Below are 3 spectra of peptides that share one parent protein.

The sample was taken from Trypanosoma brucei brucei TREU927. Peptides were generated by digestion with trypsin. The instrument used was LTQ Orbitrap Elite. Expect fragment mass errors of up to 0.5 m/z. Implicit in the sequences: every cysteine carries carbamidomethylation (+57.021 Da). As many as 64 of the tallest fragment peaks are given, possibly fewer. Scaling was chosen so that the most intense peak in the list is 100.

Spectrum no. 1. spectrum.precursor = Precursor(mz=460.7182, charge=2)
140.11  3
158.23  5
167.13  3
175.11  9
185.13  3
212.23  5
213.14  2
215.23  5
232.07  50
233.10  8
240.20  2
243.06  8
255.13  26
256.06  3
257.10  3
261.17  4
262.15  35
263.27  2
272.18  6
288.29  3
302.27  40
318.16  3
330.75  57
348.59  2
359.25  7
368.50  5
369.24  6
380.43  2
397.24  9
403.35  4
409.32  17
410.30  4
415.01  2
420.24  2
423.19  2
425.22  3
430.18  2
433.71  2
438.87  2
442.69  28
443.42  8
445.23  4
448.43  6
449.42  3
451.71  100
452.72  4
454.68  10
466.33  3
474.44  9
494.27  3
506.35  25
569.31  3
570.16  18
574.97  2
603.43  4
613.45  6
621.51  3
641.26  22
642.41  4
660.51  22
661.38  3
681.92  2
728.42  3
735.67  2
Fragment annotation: 175.11 -> y1 +R; 262.15 -> y2 +S; 409.32 -> y3 +F; 506.35 -> y4 +P; 603.43 -> y5 +P; 302.27 -> y5²⁺; 660.51 -> y6 +G; 330.75 -> y6²⁺; 261.17 -> b2 +EM; 318.16 -> b3 +G; 158.23 -> y1-NH3; 243.06 -> b2-H2O; 397.24 -> b4-H2O; 494.27 -> b5-H2O; 641.26 -> b6-H2O; 728.42 -> b7-H2O; 451.71 -> precursor-H2O²⁺; 410.30 -> y3+i; 661.38 -> y6+i
Best hit: EMGPPFSR (confidence 99%)

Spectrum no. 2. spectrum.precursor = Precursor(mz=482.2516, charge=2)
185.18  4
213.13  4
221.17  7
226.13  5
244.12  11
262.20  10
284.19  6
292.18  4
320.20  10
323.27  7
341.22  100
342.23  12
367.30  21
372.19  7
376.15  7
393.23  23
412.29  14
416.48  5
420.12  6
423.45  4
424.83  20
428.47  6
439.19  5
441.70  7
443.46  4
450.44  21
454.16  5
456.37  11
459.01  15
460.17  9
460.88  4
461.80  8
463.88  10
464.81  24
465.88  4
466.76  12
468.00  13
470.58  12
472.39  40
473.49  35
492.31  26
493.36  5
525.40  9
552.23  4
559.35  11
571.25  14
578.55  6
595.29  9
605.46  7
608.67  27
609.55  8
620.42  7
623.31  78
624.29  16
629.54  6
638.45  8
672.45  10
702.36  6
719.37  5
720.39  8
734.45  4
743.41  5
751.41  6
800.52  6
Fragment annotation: 244.12 -> y2 +PK; 341.22 -> y3 +P; 412.29 -> y4 +A; 525.40 -> y5 +L; 672.45 -> y6 +M(ox); 743.41 -> y7 +A; 372.19 -> y7²⁺; 800.52 -> y8 +G; 221.17 -> b2 +YG; 292.18 -> b3 +A; 439.19 -> b4 +M(ox); 552.23 -> b5 +L; 623.31 -> b6 +A; 720.39 -> b7 +P; 226.13 -> y2-H2O; 323.27 -> y3-H2O; 702.36 -> b7-H2O; 595.29 -> a6; 624.29 -> b6+i
Best hit: YGAM(ox)LAPPK (confidence 99%)

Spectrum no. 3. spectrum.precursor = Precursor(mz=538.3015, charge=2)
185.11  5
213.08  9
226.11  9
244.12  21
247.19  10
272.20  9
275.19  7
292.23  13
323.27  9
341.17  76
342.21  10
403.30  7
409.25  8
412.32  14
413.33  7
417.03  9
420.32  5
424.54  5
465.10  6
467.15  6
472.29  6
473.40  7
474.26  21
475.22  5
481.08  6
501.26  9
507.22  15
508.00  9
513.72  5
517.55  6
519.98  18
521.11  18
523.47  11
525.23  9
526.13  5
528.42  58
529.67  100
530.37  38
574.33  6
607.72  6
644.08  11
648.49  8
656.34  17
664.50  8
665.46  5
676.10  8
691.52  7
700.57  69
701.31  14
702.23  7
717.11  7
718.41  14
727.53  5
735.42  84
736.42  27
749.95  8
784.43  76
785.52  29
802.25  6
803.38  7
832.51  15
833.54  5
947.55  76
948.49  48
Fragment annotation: 244.12 -> y2 +PK; 341.17 -> y3 +P; 412.32 -> y4 +A; 525.23 -> y5 +L; 656.34 -> y6 +M; 727.53 -> y7 +A; 784.43 -> y8 +G; 947.55 -> y9 +Y; 474.26 -> y9²⁺; 292.23 -> b2 +KY; 420.32 -> b4 +GA; 664.50 -> b6 +ML; 735.42 -> b7 +A; 832.51 -> b8 +P; 226.11 -> y2-H2O; 323.27 -> y3-H2O; 275.19 -> b2-NH3; 403.30 -> b4-NH3; 718.41 -> b7-NH3; 529.67 -> precursor-H2O²⁺; 736.42 -> b7+i; 785.52 -> y8+i; 833.54 -> b8+i; 948.49 -> y9+i
Best hit: KYGAMLAPPK (confidence 99%)

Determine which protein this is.
Uncharacterized protein (Tb10.70.5970, Q38C55).

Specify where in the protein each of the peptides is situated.
EMGPPFSR (76-83), KYGAMLAPPK (163-172), YGAMLAPPK (164-172).

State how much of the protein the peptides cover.
Together they cover 18 out of 181 residues (10%).